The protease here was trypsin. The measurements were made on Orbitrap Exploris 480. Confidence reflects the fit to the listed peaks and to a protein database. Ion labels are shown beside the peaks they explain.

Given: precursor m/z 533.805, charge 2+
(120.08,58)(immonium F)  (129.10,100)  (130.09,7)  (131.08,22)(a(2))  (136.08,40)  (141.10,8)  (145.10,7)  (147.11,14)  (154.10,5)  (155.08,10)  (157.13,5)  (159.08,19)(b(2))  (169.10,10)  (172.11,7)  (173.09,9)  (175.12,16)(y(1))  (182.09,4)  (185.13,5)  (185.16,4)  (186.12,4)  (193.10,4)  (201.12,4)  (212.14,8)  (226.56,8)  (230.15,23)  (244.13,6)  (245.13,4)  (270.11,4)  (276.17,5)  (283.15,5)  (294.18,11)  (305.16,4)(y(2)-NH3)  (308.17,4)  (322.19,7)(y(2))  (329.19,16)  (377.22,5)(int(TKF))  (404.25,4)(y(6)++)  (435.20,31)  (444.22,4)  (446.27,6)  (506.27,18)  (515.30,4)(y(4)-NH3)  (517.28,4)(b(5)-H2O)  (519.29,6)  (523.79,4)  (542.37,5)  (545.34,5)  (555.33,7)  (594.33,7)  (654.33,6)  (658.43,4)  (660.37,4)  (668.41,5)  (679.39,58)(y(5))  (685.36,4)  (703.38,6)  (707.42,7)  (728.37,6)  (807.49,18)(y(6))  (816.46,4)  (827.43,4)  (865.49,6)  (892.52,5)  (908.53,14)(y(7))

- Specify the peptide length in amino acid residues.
  A total of 9 residues.

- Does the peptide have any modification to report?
  Negative.

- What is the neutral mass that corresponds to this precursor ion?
  The calculation (m/z − 1.00728) × 2 returns 1065.595 Da.

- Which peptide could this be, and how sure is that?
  {"SATKFPIFR": "very high, 99%"}

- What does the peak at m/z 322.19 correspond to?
  m/z 322.19 is labelled y(2), which refers to the last 2 residues (FR), charge 1+.

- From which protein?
  Probable glycine dehydrogenase (decarboxylating) subunit 2 (gcvPB, H9UCE6), residues 466 to 474.

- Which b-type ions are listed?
  b2.